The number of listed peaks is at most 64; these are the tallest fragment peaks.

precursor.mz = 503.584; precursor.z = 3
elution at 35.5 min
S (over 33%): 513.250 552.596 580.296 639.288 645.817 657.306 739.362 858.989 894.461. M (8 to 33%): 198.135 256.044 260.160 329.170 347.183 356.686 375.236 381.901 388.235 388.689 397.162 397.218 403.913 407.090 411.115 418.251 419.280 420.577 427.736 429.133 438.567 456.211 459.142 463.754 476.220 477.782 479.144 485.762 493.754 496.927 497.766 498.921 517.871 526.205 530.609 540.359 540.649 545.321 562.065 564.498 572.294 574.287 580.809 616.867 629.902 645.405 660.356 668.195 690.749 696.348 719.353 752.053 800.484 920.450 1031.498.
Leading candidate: AFMKNFLEMHQL [0.99]
Matched intensity: 25%
Source protein: Phosphoserine aminotransferase (Psat1, Q99K85)
Organism: Mus musculus
Order not fixed by the main ion series: N5-F6, E8-M9, Q11-L12
Fragment matches: 260.160: y2 | 397.162: internal MHQ | 397.218: y3 | 526.205: internal EMHQ | 574.287: b5-H2O | 580.296: y9++ | 639.288: y5-H2O | 645.817: y10++ | 657.306: y5 | 719.353: y11++ | 739.362: b6 | 1031.498: y8

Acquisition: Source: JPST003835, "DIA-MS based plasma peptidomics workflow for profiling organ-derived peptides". The sample was obtained from Mus musculus. No protease digestion was performed before the peptides were measured. Data were collected on timsTOF HT.